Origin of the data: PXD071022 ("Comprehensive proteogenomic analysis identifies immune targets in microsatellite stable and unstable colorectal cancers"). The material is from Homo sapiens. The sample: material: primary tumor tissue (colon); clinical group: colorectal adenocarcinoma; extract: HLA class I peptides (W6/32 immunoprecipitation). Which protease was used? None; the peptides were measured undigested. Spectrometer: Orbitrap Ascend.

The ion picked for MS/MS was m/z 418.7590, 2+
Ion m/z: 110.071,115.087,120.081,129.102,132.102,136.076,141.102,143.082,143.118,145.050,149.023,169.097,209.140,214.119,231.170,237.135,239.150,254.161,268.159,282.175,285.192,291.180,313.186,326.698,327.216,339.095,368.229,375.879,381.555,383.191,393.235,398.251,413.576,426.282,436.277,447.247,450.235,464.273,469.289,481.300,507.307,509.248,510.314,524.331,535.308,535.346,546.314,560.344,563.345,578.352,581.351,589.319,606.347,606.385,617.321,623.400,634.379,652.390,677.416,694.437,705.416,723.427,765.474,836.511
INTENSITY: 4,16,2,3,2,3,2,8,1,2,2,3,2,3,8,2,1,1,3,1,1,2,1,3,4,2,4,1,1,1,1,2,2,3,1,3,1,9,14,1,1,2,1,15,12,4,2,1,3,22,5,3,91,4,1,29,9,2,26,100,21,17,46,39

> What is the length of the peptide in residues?
Number of residues: 8.

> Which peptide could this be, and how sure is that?
* AAAVRHVL (almost certain)

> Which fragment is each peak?
132.102: y(1)
231.170: y(2)
368.229: y(3)
524.331: y(4)
623.400: y(5)
694.437: y(6)
765.474: y(7)
143.082: b(2)
214.119: b(3)
313.186: b(4)
469.289: b(5)
606.347: b(6)
705.416: b(7)
507.307: y(4)-17
677.416: y(6)-17
589.319: b(6)-17
115.087: a(2)
285.192: a(4)
578.352: a(6)
836.511: parent
209.140: internal-HV-28
237.135: internal-HV
327.216: internal-AVR
393.235: internal-VRH
398.251: internal-AAVR
464.273: internal-AVRH
110.071: immonium H

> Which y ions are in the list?
y1, y2, y3, y4, y5, y6 and y7.

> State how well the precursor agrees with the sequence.
That is an error of +0.7 ppm, since the calculated m/z is 418.7587.